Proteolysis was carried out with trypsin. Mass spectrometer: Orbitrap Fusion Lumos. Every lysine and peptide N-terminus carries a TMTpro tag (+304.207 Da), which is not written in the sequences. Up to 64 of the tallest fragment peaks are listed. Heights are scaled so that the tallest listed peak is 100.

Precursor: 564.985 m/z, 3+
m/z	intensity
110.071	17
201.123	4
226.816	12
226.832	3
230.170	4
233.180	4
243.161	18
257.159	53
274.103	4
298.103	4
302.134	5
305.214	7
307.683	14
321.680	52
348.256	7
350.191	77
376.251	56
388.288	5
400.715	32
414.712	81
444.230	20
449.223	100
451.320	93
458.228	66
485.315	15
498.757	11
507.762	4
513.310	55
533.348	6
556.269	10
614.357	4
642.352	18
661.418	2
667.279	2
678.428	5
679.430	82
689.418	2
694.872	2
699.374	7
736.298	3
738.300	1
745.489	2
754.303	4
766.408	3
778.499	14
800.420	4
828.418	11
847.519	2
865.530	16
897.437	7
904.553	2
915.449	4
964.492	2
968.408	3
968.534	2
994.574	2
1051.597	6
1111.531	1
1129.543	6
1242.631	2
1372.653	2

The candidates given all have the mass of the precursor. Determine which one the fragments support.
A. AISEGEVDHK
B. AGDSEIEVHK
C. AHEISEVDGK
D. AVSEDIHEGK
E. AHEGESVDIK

AHEGESVDIK, choice E.

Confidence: 0.99
Fragment matches: 449.223 (b6-H2O++); 451.320 (y1); 679.430 (y3); 414.712 (b5++); 350.191 (b4++); 458.228 (b6++); 376.251 (b1); 513.310 (b2); 257.159 (b2++); 321.680 (b3++); 642.352 (b3); 110.071 (immonium H); 865.530 (y5); 485.315 (a2); 778.499 (y4); 498.757 (b7-H2O++); 828.418 (b5); 556.269 (b8-H2O++); 305.214 (intact tag); 897.437 (b6-H2O); 699.374 (b4); 348.256 (a1); 1129.543 (b8); 1051.597 (y7); 302.134 (internal SVD); 614.357 (a3); 274.103 (internal GES); 915.449 (b6); 800.420 (a5); 507.762 (b7++); 847.519 (y5-H2O); 661.418 (y3-H2O); 994.574 (y6); 1242.631 (b9); 1111.531 (b8-H2O)